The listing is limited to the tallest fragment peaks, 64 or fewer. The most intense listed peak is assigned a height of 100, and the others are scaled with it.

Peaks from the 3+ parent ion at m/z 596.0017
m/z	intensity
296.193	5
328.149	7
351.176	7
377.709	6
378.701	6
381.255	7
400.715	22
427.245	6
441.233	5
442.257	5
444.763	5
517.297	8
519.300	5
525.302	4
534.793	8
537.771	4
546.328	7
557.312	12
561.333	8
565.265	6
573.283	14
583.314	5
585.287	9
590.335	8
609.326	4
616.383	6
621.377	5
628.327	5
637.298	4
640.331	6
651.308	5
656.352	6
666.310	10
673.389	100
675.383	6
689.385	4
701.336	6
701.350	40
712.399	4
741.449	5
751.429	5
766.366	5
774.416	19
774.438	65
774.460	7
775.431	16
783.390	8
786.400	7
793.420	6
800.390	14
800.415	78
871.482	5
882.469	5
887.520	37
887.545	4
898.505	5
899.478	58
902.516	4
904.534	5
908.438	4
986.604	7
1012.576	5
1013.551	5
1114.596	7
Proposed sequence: SKDIEQVVITGVADIAK (0.90)
Modified residues: none; Formula: C78H136N20O27; Theoretical neutral mass: 1784.9884 Da; Error: -2.9 ppm; Matched intensity: 62%; Cleavages seen: 7 of 16; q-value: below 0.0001; Neutral mass: 1784.983 Da; Order not fixed by the main ion series: S1-E5, G11-V12, A13-K17
Ions assigned: y5+ (517.297); y7+ (673.389); y8+ (774.438); y9+ (887.520); y10+ (986.604); b5+ (573.283); b6+ (701.350); b6++ (351.176); b7+ (800.415); b7++ (400.715); b8+ (899.478); b9+ (1012.576); b10++ (557.312); y7-NH3+ (656.352); b7-NH3+ (783.390); b8-NH3+ (882.469); b8-H2O++ (441.233); precursor-NH3+++ (590.335)

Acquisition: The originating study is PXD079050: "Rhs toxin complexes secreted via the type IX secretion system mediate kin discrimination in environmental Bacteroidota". Sample species: Chryseobacterium nematophagum. Overnight culture supernatants were filtered and proteins precipitated with TCA, then digested with trypsin by FASP. Peptides were run by nanoLC on a C18 Aurora column coupled to a timsTOF HT in DDA-PASEF mode. Sample conditions: material: culture supernatant (secreted proteins); genotype: wild type; time: overnight culture; extract: TCA precipitation. Cleavage enzyme: trypsin. Acquired on timsTOF HT.